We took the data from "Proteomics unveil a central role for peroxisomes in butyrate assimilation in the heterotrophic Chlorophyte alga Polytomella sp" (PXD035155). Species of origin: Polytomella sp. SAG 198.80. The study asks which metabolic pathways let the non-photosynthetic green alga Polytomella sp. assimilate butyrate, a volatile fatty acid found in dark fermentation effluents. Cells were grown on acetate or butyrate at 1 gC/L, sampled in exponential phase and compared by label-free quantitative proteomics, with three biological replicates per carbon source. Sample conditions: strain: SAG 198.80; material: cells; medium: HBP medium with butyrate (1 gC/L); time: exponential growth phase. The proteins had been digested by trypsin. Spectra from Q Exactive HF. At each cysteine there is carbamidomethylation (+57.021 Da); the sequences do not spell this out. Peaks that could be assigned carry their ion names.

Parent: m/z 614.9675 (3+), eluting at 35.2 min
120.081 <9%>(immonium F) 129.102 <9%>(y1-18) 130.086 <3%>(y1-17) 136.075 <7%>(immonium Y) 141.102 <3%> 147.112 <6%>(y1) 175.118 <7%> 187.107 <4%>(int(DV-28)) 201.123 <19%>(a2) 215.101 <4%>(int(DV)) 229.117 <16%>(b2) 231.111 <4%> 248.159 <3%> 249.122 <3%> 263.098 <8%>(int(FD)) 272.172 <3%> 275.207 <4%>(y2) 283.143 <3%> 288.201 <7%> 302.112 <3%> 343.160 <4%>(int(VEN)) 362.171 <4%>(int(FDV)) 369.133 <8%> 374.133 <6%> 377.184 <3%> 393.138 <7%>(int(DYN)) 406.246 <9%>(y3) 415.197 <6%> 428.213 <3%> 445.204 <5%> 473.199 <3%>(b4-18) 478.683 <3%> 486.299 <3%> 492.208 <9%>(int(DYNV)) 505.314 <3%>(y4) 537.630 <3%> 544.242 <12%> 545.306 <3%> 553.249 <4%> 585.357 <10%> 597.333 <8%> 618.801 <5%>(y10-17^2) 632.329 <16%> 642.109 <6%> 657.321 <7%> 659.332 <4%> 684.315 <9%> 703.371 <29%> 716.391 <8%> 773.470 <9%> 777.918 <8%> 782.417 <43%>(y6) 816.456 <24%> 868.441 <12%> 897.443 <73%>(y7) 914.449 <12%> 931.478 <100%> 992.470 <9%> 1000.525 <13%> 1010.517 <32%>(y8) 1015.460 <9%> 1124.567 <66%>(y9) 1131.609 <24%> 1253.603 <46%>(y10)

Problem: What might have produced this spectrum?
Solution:
1) VEFDVENIDYNVMKK	99%

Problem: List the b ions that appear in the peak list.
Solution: b2.

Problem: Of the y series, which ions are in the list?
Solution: y1, y2, y3, y4, y6, y7, y8, y9 and y10.